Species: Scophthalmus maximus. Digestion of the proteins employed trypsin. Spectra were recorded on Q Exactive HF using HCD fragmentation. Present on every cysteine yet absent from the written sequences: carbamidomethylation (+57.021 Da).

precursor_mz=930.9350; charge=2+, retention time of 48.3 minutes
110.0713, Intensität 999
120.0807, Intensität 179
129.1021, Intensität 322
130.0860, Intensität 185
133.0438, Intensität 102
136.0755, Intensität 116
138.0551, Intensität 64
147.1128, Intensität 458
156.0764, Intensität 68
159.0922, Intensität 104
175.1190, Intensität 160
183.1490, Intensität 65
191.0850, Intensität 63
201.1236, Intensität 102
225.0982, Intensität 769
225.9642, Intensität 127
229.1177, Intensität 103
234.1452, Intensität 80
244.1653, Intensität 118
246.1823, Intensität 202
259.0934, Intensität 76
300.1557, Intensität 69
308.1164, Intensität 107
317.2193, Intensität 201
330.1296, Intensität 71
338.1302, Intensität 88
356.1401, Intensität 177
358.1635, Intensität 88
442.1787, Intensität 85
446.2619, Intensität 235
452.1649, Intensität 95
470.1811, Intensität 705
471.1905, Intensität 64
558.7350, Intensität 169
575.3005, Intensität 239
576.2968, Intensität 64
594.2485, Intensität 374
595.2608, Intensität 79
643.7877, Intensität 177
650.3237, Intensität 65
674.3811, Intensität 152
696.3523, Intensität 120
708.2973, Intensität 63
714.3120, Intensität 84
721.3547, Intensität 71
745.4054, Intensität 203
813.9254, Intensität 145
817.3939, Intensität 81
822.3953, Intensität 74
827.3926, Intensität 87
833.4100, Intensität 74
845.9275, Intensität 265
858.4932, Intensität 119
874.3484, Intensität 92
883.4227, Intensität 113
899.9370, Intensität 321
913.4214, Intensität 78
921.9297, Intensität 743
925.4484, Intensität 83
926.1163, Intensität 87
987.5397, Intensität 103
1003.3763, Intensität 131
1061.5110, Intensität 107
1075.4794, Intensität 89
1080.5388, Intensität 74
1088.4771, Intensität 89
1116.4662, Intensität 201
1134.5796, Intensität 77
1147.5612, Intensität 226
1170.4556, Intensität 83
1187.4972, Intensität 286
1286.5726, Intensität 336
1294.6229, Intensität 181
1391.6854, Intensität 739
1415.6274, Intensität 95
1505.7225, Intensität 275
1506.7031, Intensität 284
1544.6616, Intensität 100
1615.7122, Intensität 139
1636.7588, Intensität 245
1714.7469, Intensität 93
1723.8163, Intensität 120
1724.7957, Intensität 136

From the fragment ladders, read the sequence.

For the precursor at m/z 930.9350 in charge state 2+, the neutral mass is 1859.855 Da.

y series, reading in from the C-terminus, initial value water plus a proton (19.018):
y1 147.1128: +128.0950 = K
y2 246.1823: +99.0695 = V
y3 317.2193: +71.0370 = A
y4 446.2619: +129.0426 = E
y5 575.3005: +129.0386 = E
y6 674.3811: +99.0806 = V
y7 745.4054: +71.0243 = A
y8 858.4932: +113.0878 = L/I
y9 987.5397: +129.0465 = E
y10 1147.5612: +160.0215 = C(+57.02)
y11 1294.6229: +147.0617 = F
y12 1391.6854: +97.0625 = P
y13 1505.7225: +114.0371 = N
y14 1636.7588: +131.0363 = M
Going from the last y ion to the whole peptide (MH+): 224.10 = a gap that could be H + S

b series, N-terminal residue first, counted from a proton (1.007):
b2 225.0982: +224.0909 = a gap that could be H + S
b3 356.1401: +131.0419 = M
b4 470.1811: +114.0410 = N
b6 714.3120: +244.1309 = a gap that could be F + P, or L/I + M
b7 874.3484: +160.0364 = C(+57.02)
b8 1003.3763: +129.0279 = E
b9 1116.4662: +113.0899 = L/I
b10 1187.4972: +71.0310 = A
b11 1286.5726: +99.0754 = V
b12 1415.6274: +129.0548 = E
b13 1544.6616: +129.0342 = E
b14 1615.7122: +71.0506 = A
Delta (MH+ - H2O - last b): 227.14 = a gap that could be A + R, or L/I + N, or Q + V

Partial sequence: <224.0909>MNPFCELAVEEAVK. L is written for L/I.

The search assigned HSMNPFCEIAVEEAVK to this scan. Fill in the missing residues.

224.0909 = HS (calculated 224.091)
Whole peptide: calculated 1859.855 Da, measured 1859.855.

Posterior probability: 99%
Peak labels: 110.0713: imm. H, 120.0807: imm. F, 129.1021: y(1)-H2O, 130.0860: y(1)-NH3, 133.0438: imm. C(cam), 147.1128: y(1), 201.1236: internal VE-CO, 225.0982: b(2), 229.1177: internal VE, 246.1823: y(2), 259.0934: internal EE, 300.1557: internal AVE, 317.2193: y(3), 330.1296: internal EEA, 338.1302: b(3)-H2O, 356.1401: b(3), 358.1635: internal VEE, 446.2619: y(4), 452.1649: b(4)-H2O, 470.1811: b(4), 558.7350: b(9) 2+, 575.3005: y(5), 594.2485: b(10) 2+, 643.7877: b(11) 2+, 674.3811: y(6), 696.3523: y(12) 2+, 708.2973: b(12) 2+, 714.3120: b(6), 745.4054: y(7), 858.4932: y(8), 874.3484: b(7), 921.9297: precursor-H2O 2+, 987.5397: y(9), 1003.3763: b(8), 1116.4662: b(9), 1147.5612: y(10), 1170.4556: b(10)-NH3, 1187.4972: b(10), 1286.5726: b(11), 1294.6229: y(11), 1391.6854: y(12), 1415.6274: b(12), 1505.7225: y(13), 1544.6616: b(13), 1615.7122: b(14), 1636.7588: y(14), 1714.7469: b(15), 1723.8163: y(15)